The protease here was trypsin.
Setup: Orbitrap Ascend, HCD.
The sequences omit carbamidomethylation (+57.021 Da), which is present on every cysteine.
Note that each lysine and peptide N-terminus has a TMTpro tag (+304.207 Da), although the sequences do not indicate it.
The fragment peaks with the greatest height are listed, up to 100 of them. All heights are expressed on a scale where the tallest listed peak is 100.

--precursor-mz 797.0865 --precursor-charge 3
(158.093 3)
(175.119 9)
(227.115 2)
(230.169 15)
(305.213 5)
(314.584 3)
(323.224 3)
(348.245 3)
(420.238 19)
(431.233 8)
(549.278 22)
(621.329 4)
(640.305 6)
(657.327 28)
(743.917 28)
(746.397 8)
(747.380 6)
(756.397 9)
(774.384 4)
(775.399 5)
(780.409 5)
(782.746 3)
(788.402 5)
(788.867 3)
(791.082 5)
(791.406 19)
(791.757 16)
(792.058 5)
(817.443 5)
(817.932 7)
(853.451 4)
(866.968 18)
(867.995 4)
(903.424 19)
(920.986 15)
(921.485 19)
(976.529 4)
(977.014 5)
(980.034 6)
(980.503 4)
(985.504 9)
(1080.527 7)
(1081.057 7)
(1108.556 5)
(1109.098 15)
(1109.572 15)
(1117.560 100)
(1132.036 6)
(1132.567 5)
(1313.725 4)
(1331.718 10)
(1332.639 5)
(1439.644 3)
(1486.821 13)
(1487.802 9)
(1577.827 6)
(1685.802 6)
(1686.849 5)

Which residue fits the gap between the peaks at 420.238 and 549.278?
The residue mass of glutamate (E) is 129.043, which matches the gap of 129.040.

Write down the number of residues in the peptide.
The peptide is 15 residues long.

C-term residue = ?
R = arginine.

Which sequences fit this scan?
DEPQEPSNKVPEQQR
Confidence: high, 99%

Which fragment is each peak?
[(158.09, "y1-17"), (175.12, "y1"), (305.21, "cleaved tag"), (420.24, "b1"), (431.23, "y3"), (549.28, "b2"), (640.31, "y5-17"), (657.33, "y5"), (743.92, "y10^2"), (746.40, "a4"), (756.40, "y6"), (774.38, "b4"), (791.08, "prec-18^3"), (791.41, "prec-17^3"), (817.44, "b9^2"), (866.97, "b10^2"), (903.42, "b5"), (920.99, "y13^2"), (921.49, "y13^2 M+1"), (976.53, "y14-18^2"), (977.01, "y14-17^2"), (980.03, "b12^2"), (985.50, "y14^2"), (1486.82, "y10")]

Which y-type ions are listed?
y1, y3, y5, y6, y10, y13 and y14.

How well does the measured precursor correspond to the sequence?
Theory gives m/z 797.0916; the error is then -6.4 ppm.

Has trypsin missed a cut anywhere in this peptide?
Cleavage was missed after K9, for a total of 1.